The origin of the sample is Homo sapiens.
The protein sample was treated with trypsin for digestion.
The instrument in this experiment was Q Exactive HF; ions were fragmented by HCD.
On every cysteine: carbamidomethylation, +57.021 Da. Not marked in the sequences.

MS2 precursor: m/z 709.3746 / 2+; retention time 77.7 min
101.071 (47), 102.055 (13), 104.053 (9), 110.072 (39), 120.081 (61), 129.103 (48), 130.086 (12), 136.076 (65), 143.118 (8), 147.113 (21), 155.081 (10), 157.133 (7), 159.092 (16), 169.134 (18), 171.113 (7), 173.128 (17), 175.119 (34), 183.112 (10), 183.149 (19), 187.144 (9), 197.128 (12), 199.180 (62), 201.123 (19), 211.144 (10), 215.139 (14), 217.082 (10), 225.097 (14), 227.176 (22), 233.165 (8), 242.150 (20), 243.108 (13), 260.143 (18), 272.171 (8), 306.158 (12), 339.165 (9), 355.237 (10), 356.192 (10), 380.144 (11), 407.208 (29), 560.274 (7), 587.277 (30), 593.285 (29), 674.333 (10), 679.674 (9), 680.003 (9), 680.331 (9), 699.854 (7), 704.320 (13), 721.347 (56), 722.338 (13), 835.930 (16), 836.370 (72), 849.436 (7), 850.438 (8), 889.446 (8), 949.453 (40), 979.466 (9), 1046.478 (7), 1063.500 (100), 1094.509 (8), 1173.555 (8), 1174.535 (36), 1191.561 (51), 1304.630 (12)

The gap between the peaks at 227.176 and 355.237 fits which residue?
Taking the difference yields 128.061, in agreement with glutamine (Q), residue mass 128.059.

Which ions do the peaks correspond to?
mz,ion
175.119,y1+ +R
306.158,y2+ +M
407.208,y3+ +T
593.285,y4+ +W
721.347,y5+ +Q
836.370,y6+ +D
949.453,y7+ +L
1063.500,y8+ +N
1191.561,y9+ +Q
1304.630,y10+ +L
227.176,b2+ +IL
355.237,b3+ +Q
704.320,y5-NH3+
1046.478,y8-NH3+
1173.555,y9-H2O+
1174.535,y9-NH3+
587.277,y9-H2O++
199.180,a2+
242.150,int LQ
243.108,int QN
356.192,int LQN
101.071,immonium Q
104.053,immonium M
159.092,immonium W

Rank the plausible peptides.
{"ILQNLDQWTMR": "very likely"}

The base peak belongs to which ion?
m/z: 1063.500 | Ion: y8+ | Description: the last 8 residues (NLDQWTMR), charge 1+

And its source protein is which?
Mediator of RNA polymerase II transcription subunit 12 (MED12, Q93074), residues 1347 to 1357.

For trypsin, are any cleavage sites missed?
The peptide contains none.